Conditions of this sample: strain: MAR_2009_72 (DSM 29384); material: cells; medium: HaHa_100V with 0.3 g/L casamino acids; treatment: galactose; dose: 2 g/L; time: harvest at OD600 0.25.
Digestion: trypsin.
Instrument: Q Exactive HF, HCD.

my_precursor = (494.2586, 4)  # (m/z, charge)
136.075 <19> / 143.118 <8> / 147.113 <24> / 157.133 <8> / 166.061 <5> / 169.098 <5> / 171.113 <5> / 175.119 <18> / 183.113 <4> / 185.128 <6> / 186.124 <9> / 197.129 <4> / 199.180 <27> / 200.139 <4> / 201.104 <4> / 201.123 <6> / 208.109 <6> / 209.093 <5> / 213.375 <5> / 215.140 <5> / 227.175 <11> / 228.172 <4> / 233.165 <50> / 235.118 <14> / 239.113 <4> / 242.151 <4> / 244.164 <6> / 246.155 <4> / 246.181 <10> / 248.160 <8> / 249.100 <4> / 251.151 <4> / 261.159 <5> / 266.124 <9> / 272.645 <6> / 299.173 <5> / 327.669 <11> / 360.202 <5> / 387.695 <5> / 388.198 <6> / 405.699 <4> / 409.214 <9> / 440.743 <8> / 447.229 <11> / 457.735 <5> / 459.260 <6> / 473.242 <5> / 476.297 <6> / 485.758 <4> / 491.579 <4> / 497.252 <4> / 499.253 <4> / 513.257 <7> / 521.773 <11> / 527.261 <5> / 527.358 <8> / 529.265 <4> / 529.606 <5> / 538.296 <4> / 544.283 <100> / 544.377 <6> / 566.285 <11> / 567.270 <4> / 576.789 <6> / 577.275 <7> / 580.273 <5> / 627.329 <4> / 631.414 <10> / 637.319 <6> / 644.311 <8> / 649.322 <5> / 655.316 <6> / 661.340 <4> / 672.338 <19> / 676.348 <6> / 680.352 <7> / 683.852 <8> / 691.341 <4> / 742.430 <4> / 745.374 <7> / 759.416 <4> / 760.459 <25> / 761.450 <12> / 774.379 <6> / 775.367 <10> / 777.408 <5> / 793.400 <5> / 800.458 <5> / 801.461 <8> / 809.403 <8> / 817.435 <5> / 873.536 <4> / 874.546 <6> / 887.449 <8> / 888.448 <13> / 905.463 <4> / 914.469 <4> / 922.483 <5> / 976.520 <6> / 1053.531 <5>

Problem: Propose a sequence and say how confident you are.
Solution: FIQPHAQVMIHQPSGGAR (very strong, 99%)

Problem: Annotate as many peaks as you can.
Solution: y1 = 175.12; y2 = 246.16; y4 = 360.20; y5 = 447.23; y6 = 544.28; y6^2+ = 272.65; y7 = 672.34; y8 = 809.40; y9 = 922.48; y10 = 1053.53; y10^2+ = 527.26; y13^2+ = 676.35; y15^2+ = 793.40; y15^3+ = 529.27; b2 = 261.16; y7-NH3 = 655.32; y7-H2O^2+ = 327.67; y9-NH3 = 905.46; a2 = 233.17; AQV internal = 299.17

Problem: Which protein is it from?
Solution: ATP-dependent Clp protease proteolytic subunit (clpP, A0ABY0U1T3, Maribacter dokdonensis), residues 104 to 121; it is shared, with other genes numbering 1.

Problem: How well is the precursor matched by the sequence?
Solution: By calculation the m/z is 494.2586, which means an error of 0.0 ppm.

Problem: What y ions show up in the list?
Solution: y1, y2, y4, y5, y6, y7, y8, y9, y10, y13 and y15.